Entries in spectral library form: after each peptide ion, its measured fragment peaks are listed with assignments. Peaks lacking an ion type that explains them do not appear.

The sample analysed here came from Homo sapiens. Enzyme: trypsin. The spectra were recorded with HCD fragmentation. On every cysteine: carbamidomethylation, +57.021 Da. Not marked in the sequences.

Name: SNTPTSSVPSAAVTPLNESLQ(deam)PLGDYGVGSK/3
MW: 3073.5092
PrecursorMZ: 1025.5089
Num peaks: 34
202.082 4 b2
291.165 15 y3
303.129 8 b3
426.237 5 internal TPLN
447.255 6 y5
454.229 8 internal PLNE
496.755 25 y10++
527.282 10 internal PSAAVT
610.319 8 y6
657.280 4 b7-H2O
756.349 37 b8-H2O
757.342 26 b8-NH3
774.361 36 b8
782.367 16 y8
878.934 5 y17-H2O++
887.945 41 y17++
938.468 32 y18++
974.493 5 y10-H2O
992.502 100 y10
1011.471 5 b11-H2O
1023.523 5 y20++
1029.484 8 b11
1100.518 8 b12
1103.537 7 y11-H2O
1121.545 28 y11
1142.076 5 y23-H2O++
1151.083 50 y23++
1181.586 9 b13-H2O
1199.587 18 b13
1234.631 7 y12
1282.631 8 b14-H2O
1300.634 15 b14
1321.661 10 y13
1774.873 7 y17
Reliability: almost certain

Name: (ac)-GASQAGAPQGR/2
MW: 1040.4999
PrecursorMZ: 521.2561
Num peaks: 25
129.066 3 internal AG
143.082 21 a2
153.066 26 b2-H2O
171.077 19 b2
175.119 9 y1
216.098 18 internal SQ
226.119 7 internal PQ
232.141 5 y2
240.098 7 b3-H2O
257.125 9 internal QAG
258.108 4 b3
269.124 3 internal ASQ-H2O
283.140 3 internal PQG
287.135 5 internal ASQ
368.157 10 b4-H2O
386.167 6 b4
440.225 16 y4-NH3
457.252 62 y4
528.289 13 y5
585.310 100 y6
656.348 90 y7
767.380 15 y8-NH3
784.407 14 y8
854.411 6 y9-NH3
871.438 33 y9
Reliability: almost certain